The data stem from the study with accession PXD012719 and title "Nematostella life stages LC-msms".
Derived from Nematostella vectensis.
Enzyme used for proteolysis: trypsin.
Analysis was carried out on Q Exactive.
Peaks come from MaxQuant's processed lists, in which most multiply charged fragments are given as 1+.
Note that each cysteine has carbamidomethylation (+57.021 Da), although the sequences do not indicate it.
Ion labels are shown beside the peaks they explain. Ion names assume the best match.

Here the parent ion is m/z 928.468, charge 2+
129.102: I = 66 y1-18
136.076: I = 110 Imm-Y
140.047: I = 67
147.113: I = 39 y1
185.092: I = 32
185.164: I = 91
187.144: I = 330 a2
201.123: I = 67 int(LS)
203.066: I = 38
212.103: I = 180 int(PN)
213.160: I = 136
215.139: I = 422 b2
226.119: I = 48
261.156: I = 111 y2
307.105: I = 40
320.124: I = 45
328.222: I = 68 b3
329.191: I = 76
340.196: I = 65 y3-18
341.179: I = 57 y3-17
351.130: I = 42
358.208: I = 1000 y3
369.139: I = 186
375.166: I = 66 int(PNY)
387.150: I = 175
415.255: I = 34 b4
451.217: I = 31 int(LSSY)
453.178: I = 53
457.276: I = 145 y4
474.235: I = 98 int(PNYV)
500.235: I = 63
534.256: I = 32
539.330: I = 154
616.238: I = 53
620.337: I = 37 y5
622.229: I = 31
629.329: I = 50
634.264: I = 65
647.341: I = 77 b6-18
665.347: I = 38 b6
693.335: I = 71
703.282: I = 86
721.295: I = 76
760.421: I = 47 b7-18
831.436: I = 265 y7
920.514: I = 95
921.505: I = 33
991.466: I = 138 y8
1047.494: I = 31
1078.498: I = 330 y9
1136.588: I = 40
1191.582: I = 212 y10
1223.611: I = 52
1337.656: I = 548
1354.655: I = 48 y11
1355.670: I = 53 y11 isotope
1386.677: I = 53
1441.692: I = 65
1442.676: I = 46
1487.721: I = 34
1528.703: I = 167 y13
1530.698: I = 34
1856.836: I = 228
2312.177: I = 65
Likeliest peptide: TLLSSYLSCPNYVPNK
Match confidence: very high
Chemical formula: C83H130N20O26S | Calculated mass: 1854.9186 Da | Explained intensity: 59% | Cleavages seen: 13 of 15 | Protein match: ATP-citrate synthase (NEMVEDRAFT_v1g211386, A7SFA3) | Residues: 13-28 | Organism: Nematostella vectensis